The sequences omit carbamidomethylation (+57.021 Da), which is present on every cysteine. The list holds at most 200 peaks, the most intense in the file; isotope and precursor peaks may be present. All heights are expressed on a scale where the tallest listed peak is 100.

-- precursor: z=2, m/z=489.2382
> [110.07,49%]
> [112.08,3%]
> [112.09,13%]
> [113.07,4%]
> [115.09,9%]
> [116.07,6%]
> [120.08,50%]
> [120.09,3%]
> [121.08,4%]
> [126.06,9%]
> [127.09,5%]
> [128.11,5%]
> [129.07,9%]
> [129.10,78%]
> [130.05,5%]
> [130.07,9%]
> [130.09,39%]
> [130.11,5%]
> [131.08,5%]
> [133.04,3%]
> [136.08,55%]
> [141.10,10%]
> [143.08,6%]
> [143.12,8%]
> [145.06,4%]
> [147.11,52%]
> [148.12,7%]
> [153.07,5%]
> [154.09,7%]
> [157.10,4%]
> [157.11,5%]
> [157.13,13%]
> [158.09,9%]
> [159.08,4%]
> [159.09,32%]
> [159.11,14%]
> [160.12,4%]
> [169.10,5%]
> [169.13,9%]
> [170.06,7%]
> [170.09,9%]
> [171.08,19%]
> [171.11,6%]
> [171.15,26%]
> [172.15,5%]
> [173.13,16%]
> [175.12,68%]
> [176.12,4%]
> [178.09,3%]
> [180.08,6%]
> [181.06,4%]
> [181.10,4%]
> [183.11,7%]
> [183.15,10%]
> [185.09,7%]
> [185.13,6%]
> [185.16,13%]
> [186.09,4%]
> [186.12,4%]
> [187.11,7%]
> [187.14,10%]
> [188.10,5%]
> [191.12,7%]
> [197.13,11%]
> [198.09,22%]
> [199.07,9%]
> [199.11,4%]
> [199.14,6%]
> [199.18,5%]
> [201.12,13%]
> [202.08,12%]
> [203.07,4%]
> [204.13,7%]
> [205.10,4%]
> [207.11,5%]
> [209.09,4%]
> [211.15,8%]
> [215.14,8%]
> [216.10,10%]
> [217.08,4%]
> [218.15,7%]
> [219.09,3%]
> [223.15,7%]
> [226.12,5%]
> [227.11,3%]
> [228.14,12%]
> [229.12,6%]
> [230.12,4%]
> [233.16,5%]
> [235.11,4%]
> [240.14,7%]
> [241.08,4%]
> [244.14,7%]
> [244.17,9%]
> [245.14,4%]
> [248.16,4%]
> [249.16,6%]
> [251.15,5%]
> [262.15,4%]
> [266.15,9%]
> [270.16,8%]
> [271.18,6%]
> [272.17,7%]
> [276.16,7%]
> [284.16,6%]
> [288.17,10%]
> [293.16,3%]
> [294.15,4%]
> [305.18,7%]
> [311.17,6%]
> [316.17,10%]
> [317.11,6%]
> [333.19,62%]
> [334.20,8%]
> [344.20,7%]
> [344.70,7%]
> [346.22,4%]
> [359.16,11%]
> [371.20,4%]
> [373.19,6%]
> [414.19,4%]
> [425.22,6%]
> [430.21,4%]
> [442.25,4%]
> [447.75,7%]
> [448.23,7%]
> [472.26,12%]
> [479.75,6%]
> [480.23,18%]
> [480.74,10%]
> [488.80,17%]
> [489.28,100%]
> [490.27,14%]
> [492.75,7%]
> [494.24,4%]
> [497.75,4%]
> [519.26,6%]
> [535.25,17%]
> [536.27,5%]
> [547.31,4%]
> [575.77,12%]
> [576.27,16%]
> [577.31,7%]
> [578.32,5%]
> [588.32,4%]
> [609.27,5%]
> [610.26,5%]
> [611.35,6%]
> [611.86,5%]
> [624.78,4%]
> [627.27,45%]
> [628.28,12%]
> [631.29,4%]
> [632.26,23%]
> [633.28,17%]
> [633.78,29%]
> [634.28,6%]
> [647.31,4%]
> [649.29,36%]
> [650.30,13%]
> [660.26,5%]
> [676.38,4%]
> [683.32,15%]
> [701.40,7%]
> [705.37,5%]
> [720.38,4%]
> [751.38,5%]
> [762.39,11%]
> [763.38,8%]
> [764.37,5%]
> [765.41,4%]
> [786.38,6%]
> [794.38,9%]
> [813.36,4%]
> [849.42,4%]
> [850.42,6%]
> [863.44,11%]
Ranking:
#1 QSINSDWK (confidence 99%)
Bond coverage: 7 of 7; Protein: A disintegrin and metalloproteinase with thrombospondin motifs 19 (ADAMTS19, Q8TE59); Position in protein: 843-850; Residues the ladder does not order: none
Labelled peaks: y1 = 147.11 | y2 = 333.19 | y3 = 448.23 | y4 = 535.25 | y5 = 649.29 | y6 = 762.39 | y7 = 849.42 | y7++ = 425.22 | b2 = 216.10 | y1-H2O = 129.10 | y1-NH3 = 130.09 | y2-NH3 = 316.17 | y3-H2O = 430.21 | y5-H2O = 631.29 | y5-NH3 = 632.26 | y6-NH3++ = 373.19 | b2-H2O = 198.09 | b2-NH3 = 199.07 | b3-H2O = 311.17 | b6-H2O = 627.27 | b7-H2O = 813.36 | a2 = 188.10 | p-H2O++ = 480.23 | internal-NSD = 317.11 | immonium W = 159.09 | y1 M+1 = 148.12 | y2 M+1 = 334.20 | p-H2O++ M+1 = 480.74 | b6-H2O M+1 = 628.28

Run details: Material from Homo sapiens was analysed. Experimental condition: material: integrin adhesion complexes from keratinocytes; time: 72 h culture; extract: DTBP-crosslinked integrin adhesion complex isolation, in-gel trypsin digestion. Peptides were generated by digestion with trypsin. The mass spectrometer used for acquisition was Q Exactive HF.